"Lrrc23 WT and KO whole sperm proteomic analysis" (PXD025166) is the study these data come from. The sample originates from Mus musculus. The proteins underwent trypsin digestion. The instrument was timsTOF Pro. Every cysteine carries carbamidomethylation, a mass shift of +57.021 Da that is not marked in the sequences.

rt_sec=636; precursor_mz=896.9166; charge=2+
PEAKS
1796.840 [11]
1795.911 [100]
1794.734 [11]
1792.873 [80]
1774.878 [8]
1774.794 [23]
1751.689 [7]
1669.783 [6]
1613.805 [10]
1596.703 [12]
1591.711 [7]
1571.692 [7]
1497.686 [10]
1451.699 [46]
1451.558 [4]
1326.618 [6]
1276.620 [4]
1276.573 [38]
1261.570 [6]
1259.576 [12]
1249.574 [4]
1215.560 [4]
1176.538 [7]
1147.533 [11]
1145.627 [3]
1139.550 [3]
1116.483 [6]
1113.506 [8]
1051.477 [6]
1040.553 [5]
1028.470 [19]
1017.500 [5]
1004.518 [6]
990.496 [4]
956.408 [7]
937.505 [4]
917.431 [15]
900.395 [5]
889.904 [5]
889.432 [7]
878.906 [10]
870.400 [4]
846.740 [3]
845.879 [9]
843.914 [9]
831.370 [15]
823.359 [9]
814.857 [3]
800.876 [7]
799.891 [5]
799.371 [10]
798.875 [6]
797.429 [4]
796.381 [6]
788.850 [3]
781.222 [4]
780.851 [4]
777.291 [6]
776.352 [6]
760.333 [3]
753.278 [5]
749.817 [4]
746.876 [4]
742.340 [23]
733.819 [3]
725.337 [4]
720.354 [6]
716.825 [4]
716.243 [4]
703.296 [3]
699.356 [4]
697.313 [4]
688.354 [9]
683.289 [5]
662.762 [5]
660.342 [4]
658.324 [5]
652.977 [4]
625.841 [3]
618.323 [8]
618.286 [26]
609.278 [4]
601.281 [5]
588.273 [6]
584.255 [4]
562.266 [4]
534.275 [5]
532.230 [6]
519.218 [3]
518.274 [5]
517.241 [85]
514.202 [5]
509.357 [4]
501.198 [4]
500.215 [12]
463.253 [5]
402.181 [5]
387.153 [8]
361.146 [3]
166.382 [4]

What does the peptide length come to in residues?
15 amino acid residues.

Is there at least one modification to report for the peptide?
Nope.

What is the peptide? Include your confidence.
1. KYESAYGTQFTPCQL, probability 99%

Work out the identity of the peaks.
y4 (517.241), y5 (618.286), y9 (1051.477), b6 (742.340), b7 (799.371), b8 (900.395), b9 (1028.470), b10^2 (588.273), b11 (1276.573), b14^2 (831.370), y3-H2O (402.181), y4-NH3 (500.215), b11-NH3 (1259.576)

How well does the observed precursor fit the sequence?
+2.7 ppm, based on a calculated m/z of 896.9142.